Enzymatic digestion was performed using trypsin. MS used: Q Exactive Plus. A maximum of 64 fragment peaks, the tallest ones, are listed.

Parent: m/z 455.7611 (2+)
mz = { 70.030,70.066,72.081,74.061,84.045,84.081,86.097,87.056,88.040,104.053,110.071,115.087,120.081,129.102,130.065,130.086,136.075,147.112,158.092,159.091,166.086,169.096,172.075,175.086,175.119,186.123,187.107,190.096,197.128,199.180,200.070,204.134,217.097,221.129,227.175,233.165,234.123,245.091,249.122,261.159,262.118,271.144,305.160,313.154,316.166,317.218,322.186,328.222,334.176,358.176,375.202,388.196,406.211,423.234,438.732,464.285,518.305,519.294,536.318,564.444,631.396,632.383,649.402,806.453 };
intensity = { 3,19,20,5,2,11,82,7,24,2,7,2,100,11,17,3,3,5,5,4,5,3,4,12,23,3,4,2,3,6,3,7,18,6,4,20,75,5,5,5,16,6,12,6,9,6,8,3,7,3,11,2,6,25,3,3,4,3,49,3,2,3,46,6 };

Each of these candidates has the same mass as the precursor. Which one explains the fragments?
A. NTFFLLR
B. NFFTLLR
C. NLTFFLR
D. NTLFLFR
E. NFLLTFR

Which one? E, NFLLTFR.

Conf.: very strong, 99%
Ions assigned: imm T 74.061 | imm L/I 86.097 | a1 87.056 | imm F 120.081 | y1-NH3 158.092 | y1 175.119 | internal-LL-CO 199.180 | internal-TF-CO 221.129 | internal-LL 227.175 | internal-FL-CO 233.165 | a2 234.123 | b2-NH3 245.091 | internal-TF 249.122 | internal-FL 261.159 | b2 262.118 | y2-NH3 305.160 | y2 322.186 | internal-LLT 328.222 | b3-NH3 358.176 | b3 375.202 | y3-NH3 406.211 | y3 423.234 | y4-H2O 518.305 | y4-NH3 519.294 | y4 536.318 | y5-H2O 631.396 | y5 649.402